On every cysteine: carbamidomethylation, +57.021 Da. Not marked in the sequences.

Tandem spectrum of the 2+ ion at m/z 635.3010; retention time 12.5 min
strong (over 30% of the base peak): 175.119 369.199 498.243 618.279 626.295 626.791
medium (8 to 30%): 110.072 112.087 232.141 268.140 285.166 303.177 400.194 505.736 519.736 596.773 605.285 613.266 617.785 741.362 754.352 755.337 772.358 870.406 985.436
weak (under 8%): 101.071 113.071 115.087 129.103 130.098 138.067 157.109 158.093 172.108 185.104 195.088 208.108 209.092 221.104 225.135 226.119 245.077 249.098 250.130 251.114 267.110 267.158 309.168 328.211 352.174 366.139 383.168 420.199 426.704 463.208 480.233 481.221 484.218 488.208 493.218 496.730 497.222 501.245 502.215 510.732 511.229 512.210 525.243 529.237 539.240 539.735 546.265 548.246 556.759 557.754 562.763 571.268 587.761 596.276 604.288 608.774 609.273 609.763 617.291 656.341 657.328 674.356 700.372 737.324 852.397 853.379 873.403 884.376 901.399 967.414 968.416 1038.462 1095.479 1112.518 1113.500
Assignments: 175.119 (y(1) +R) | 232.141 (y(2) +G) | 369.199 (y(3) +H) | 498.243 (y(4) +E) | 613.266 (y(5) +D) | 741.362 (y(6) +K) | 870.406 (y(7) +E) | 985.436 (y(8) +D) | 493.218 (y(8)^2) | 571.268 (y(9)^2 +R) | 285.166 (b(2) +QR) | 400.194 (b(3) +D) | 529.237 (b(4) +E) | 657.328 (b(5) +K) | 772.358 (b(6) +D) | 901.399 (b(7) +E) | 1038.462 (b(8) +H) | 519.736 (b(8)^2) | 1095.479 (b(9) +G) | 548.246 (b(9)^2) | 157.109 (y(1)-H2O) | 158.093 (y(1)-NH3) | 352.174 (y(3)-NH3) | 480.233 (y(4)-H2O) | 481.221 (y(4)-NH3) | 852.397 (y(7)-H2O) | 853.379 (y(7)-NH3) | 426.704 (y(7)-H2O^2) | 967.414 (y(8)-H2O) | 968.416 (y(8)-NH3) | 484.218 (y(8)-H2O^2) | 562.763 (y(9)-NH3^2) | 267.158 (b(2)-H2O) | 268.140 (b(2)-NH3) | 383.168 (b(3)-NH3) | 511.229 (b(4)-H2O) | 512.210 (b(4)-NH3) | 754.352 (b(6)-H2O) | 755.337 (b(6)-NH3) | 884.376 (b(7)-NH3) | 510.732 (b(8)-H2O^2) | 539.240 (b(9)-H2O^2) | 539.735 (b(9)-NH3^2) | 101.071 (a(1)) | 501.245 (a(4)) | 873.403 (a(7)) | 626.295 (p-H2O^2) | 626.791 (p-NH3^2) | 195.088 (int. HG) | 245.077 (int. DE) | 249.098 (int. EH-H2O) | 267.110 (int. EH) | 502.215 (int. EKDE) | 110.072 (H immonium) | 112.087 (R-NH3 immonium)
Peptide matches:
- QRDEKDEHGR | 99%
Mods: none | Calculated mass: 1268.5858 Da | Precursor error: +1.3 ppm | Intensity explained: 73% | Backbone bonds with an ion: 9 of 9 | Source protein: Heterogeneous nuclear ribonucleoprotein U-like protein 2 (HNRNPUL2, Q1KMD3) | Taxon: Homo sapiens

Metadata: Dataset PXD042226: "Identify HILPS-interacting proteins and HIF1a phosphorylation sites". Sample from Homo sapiens. The sample: material: in vitro kinase reaction (recombinant GST-HIF1a); treatment: kinase: PLK1 T210D (active). Proteolysis was carried out with trypsin. Tandem mass spectra were obtained on Q Exactive by means of HCD fragmentation.